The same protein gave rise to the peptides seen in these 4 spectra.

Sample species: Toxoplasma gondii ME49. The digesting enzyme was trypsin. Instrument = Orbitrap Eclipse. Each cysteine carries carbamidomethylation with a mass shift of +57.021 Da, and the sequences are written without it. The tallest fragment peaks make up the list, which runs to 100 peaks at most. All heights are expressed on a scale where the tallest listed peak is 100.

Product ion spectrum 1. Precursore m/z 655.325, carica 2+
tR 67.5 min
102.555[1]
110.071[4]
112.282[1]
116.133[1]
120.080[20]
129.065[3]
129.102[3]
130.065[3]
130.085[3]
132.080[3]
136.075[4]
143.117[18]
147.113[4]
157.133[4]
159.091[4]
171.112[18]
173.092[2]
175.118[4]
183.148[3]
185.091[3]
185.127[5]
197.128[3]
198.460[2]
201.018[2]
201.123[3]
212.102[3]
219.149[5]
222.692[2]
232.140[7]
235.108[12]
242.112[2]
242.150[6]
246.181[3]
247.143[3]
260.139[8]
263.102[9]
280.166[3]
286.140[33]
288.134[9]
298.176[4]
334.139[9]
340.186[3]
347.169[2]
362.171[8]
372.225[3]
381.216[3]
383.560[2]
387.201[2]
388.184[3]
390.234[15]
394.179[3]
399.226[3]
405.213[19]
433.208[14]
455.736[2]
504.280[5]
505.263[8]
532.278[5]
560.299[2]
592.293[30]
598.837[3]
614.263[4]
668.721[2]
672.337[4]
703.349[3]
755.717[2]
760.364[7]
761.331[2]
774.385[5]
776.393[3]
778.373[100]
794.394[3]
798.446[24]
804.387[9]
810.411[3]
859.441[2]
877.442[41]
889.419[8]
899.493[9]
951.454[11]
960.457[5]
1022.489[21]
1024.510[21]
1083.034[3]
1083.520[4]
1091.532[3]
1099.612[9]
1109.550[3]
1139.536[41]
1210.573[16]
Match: VADFVWSDGSVK
Confidence: 99%
Labelled peaks: immonium F = 120.080, y1-18 = 129.102, y1-17 = 130.085, a2 = 143.117, y1 = 147.113, immonium W = 159.091, b2 = 171.112, internal FV-28 = 219.149, internal DF-28 = 235.108, y2 = 246.181, internal FV = 247.143, internal DF = 263.102, b3 = 286.140, y6-17^2 = 288.134, internal ADF = 334.139, internal DFV = 362.171, y4-18 = 372.225, y4 = 390.234, a4 = 405.213, b4 = 433.208, a5 = 504.280, y5 = 505.263, b5 = 532.278, y6 = 592.293, y7-18 = 760.364, y7 = 778.373, y8 = 877.442, y9 = 1024.510, y10 = 1139.536, y11 = 1210.573

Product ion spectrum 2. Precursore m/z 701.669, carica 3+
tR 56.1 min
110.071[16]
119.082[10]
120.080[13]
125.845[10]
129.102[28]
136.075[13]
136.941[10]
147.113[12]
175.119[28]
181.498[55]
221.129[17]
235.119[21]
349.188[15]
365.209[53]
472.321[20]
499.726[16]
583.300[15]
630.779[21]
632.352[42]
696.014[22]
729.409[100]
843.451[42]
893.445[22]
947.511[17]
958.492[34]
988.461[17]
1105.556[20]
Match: KGYPHTGPCFDNPCAILR
Confidence: 99%
Labelled peaks: immonium H = 110.071, immonium F = 120.080, immonium Y = 136.075, y1 = 175.119, internal PH = 235.119, b3 = 349.188, y6^2 = 365.209, y4 = 472.321, b9^2 = 499.726, b5 = 583.300, b11^2 = 630.779, y5 = 632.352, y6 = 729.409, y7 = 843.451, y9 = 1105.556

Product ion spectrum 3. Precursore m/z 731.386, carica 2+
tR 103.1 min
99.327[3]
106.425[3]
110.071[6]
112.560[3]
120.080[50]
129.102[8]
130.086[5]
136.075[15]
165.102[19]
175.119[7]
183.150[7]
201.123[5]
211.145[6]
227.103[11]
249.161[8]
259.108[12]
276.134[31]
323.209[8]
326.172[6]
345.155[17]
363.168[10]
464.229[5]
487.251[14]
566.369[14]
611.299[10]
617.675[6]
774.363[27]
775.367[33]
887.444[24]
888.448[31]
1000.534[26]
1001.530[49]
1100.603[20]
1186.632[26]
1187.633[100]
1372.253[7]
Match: FQSVLIYFASMR
Confidence: 90%
Labelled peaks: immonium F = 120.080, immonium Y = 136.075, y1 = 175.119, b2-17 = 259.108, b2 = 276.134, b3-18 = 345.155, b3 = 363.168, y4 = 464.229, y5 = 611.299, y6 = 774.363, y7 = 887.444, y8 = 1000.534, y10 = 1186.632

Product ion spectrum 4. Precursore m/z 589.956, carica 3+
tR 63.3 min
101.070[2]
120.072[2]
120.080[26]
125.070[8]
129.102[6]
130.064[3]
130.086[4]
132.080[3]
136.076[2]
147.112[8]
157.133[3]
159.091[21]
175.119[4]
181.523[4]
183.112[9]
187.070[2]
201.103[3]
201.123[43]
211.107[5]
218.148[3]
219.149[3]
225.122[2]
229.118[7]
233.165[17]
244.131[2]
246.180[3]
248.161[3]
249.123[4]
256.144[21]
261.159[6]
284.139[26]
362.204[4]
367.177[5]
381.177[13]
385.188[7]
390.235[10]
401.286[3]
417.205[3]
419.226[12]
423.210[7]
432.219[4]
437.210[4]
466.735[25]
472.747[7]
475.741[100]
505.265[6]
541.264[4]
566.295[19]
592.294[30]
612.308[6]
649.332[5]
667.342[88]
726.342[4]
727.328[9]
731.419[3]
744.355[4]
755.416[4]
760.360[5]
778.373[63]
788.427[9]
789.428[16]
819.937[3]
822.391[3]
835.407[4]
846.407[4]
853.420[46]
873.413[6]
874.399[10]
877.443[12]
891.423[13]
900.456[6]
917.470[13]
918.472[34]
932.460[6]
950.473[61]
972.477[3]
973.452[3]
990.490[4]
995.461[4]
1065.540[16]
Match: QSDKVADFVWSDGSVK
Confidence: 99%
Labelled peaks: a1 = 101.070, immonium F = 120.080, y1-18 = 129.102, y1-17 = 130.086, y1 = 147.112, immonium W = 159.091, y5-18^2 = 244.131, y2 = 246.180, y7-17^2 = 381.177, y4 = 390.235, b8-18^2 = 437.210, y5 = 505.265, b5-17 = 541.264, y6 = 592.294, b7-18 = 726.342, b7-17 = 727.328, b7 = 744.355, y7-18 = 760.360, y7 = 778.373, b8-18 = 873.413, b8-17 = 874.399, y8 = 877.443, b8 = 891.423, b9-18 = 972.477, b9 = 990.490

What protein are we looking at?
poly(ADP-ribose) glycohydrolase (TGME49_280380, A0A125YTH0).

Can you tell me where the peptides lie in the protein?
KGYPHTGPCFDNPCAILR (33-50), FQSVLIYFASMR (205-216), QSDKVADFVWSDGSVK (264-279), VADFVWSDGSVK (268-279).

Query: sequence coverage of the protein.
The peptides cover 46 of the 553 residues, i.e. 8%.